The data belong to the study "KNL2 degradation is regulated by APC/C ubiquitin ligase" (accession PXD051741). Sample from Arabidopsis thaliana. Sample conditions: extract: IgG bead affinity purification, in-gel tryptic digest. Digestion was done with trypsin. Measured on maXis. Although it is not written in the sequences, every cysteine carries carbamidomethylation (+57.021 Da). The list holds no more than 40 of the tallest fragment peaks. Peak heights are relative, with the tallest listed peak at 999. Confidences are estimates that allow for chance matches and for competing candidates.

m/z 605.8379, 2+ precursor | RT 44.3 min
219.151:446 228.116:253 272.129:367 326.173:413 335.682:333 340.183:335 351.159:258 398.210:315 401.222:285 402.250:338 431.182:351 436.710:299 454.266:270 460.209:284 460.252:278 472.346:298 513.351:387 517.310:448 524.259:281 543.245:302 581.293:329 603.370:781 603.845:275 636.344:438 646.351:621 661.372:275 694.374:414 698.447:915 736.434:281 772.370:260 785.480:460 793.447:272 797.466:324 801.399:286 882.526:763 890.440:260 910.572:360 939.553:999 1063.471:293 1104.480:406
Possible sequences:
1. DGVGPSPEILVK, 0.90
Mods: none
Calculated mass: 1209.6605 Da
Precursor mass error: +0.6 ppm
Share of listed intensity explained: 24%
Backbone bonds with an ion: 5 of 11
Observed mass: 1209.661 Da
Residues whose order the peaks leave open: D1-V3, P7-E8, I9-K12
Annotation: 272.129 b3, 472.346 y4, 698.447 y6, 785.480 y7, 882.526 y8, 939.553 y9